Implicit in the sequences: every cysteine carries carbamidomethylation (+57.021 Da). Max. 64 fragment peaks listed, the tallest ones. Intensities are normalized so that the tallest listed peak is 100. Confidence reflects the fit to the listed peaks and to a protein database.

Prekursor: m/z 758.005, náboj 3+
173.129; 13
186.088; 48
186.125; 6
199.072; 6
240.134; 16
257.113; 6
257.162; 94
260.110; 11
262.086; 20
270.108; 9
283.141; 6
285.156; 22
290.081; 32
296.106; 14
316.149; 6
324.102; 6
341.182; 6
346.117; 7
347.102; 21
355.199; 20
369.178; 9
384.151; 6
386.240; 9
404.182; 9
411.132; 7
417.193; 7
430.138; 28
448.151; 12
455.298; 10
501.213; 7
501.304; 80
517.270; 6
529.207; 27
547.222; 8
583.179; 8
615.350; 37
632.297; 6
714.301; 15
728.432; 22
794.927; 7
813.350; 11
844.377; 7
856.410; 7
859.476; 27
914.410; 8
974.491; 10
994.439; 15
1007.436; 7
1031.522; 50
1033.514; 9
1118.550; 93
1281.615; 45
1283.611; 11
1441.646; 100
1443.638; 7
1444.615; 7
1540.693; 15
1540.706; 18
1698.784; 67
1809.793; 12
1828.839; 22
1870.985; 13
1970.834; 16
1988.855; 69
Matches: {"AGGVCEGTVCYSGDMLNPT(fo)KK": 0.85}
Elemental formula: C93H150N26O34S3
Explained intensity: 69%
Cleavages seen: 14 of 20
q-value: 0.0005
Ions assigned: 501.304 = y4; 615.350 = y5; 728.432 = y6; 859.476 = y7; 974.491 = y8; 1031.522 = y9; 1118.550 = y10; 1281.615 = y11; 1441.646 = y12; 1540.706 = y13; 1698.784 = y15; 914.410 = y16++; 994.439 = y17++; 186.088 = b3; 285.156 = b4; 386.240 = y3-H2O; 632.297 = y11-H2O++; 1809.793 = y16-H2O; 1970.834 = y17-NH3; 813.350 = b9-H2O; 257.162 = a4; 262.086 = internal CE-CO; 290.081 = internal CE; 296.106 = internal CY-CO; 324.102 = internal CY; 347.102 = internal CEG; 355.199 = internal PT(fo)K; 411.132 = internal CYS; 448.151 = internal CEGT

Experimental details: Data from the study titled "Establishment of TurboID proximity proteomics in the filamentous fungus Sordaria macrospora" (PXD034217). The sample comes from Sordaria macrospora. Sample conditions: material: mycelium; medium: Sordaria Westergaard's medium with 50 nM biotin and 40 mg/L arginine; time: 4 days growth; treatment: biotin boost 10 µM, 30 min; extract: biotin affinity purification (Strep-Tactin). enzyme=trypsin. MS used: Q Exactive HF. Fragments with a clear isotope pattern were recalculated as singly charged ions.